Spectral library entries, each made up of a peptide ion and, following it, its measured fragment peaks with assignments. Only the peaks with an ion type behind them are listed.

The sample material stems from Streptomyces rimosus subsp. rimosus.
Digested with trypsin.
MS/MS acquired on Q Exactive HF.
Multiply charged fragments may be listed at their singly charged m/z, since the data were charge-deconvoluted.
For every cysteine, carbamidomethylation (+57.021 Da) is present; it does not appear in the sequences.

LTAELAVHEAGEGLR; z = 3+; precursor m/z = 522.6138
110.07;422(imm H) 145.10;78(internal TA-28) 155.08;83(internal TA-18) 157.13;124(internal LA-28) 171.11;54(internal AV)
173.09;136(internal TA) 175.12;229(y1) 185.13;81(internal LA) 187.14;233(a2) 197.13;152(b2-18)
201.09;117(internal AE) 215.14;138(b2) 237.14;91(internal VH) 268.17;82(b3-18) 284.12;97(internal TAE-18)
302.14;67(internal TAE) 314.17;180(internal AEL) 345.23;75(y3) 385.21;78(internal AELA) 531.29;95(y5)
602.33;266(y6) 868.43;999(y8) 967.50;346(y9) 1038.54;274(y10) 1151.62;239(y11)
1280.66;55(y12) 1351.70;196(y13) 1452.76;96(y14)
Probability correct: 0.99

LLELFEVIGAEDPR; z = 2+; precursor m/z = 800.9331
120.08;931(imm F) 158.09;149(y1-17) 175.12;823(y1) 199.18;329(a2) 227.18;286(b2)
242.15;154(internal IGA) 272.17;999(y2) 356.22;141(b3) 757.39;111(y7) 985.50;218(y9)
1132.57;200(y10)
Probability correct: 0.99

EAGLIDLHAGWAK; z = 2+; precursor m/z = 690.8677
102.06;156(a1) 110.07;214(imm H) 129.10;287(y1-18) 130.09;175(y1-17) 143.12;201(internal GL-28)
147.11;297(y1) 171.11;106(internal GL) 173.09;357(a2) 183.08;320(b2-18) 201.09;196(b2)
218.15;239(y2) 240.10;120(b3-18) 242.15;95(internal AGL) 258.11;639(b3) 343.20;298(a4)
353.18;241(b4-18) 371.19;200(b4) 461.25;294(y4) 532.29;447(y5) 669.35;420(y6)
782.43;422(y7) 897.46;999(y8) 1010.54;899(y9) 1180.65;335(y11)
Probability correct: 0.99

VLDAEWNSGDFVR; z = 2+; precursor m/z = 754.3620
120.08;220(imm F) 159.08;126(internal DA-28) 159.09;192(imm W) 175.12;368(y1) 185.17;717(a2)
187.07;137(internal DA) 201.09;76(internal AE) 201.12;122(internal LD-28) 213.16;313(b2) 229.12;126(internal LD)
274.19;66(y2) 300.16;131(internal LDA) 316.11;196(internal DAE) 328.19;401(b3) 399.22;74(b4)
421.26;288(y3) 429.20;78(internal LDAE) 536.29;67(y4) 593.31;156(y5) 680.34;343(y6)
777.35;82(y7-17) 794.38;646(y7) 963.43;97(y8-17) 980.46;999(y8) 1091.49;113(y9-18)
1109.50;475(y9) 1180.54;429(y10) 1216.53;70(b11-18) 1278.55;123(y11-17) 1295.57;930(y11)
1408.65;80(y12)
Probability correct: 0.99